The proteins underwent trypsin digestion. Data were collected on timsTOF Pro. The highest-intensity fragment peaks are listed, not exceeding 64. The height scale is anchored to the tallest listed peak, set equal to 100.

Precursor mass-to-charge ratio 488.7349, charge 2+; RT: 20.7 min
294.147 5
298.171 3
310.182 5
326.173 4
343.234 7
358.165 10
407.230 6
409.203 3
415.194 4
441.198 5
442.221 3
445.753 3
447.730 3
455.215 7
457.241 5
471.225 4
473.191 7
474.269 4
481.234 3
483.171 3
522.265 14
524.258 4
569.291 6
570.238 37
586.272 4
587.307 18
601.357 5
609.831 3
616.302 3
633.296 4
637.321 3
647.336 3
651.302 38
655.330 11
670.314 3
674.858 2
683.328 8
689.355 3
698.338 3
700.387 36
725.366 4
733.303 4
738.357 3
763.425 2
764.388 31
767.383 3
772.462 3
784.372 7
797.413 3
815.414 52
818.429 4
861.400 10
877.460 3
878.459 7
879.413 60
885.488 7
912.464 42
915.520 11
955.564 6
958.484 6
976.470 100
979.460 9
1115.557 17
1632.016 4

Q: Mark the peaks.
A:
ion	m/z
y2	294.147
y3	407.230
y4	522.265
y5	651.302
y6	764.388
y7	879.413
b3	326.173
b4	455.215
b5	570.238
b6	683.328
y3-CH4SO	343.234
y5-CH4SO	587.307
y5-H2O	633.296
y6-CH4SO	700.387
y7-CH4SO	815.414
y7-H2O	861.400
a3	298.171
a6	655.330
precursor	976.470
internal DLED	473.191

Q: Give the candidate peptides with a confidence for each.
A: PDLEDLM(+15.99)K
Estimated probability: 99%

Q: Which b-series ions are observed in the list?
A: b3, b4, b5 and b6.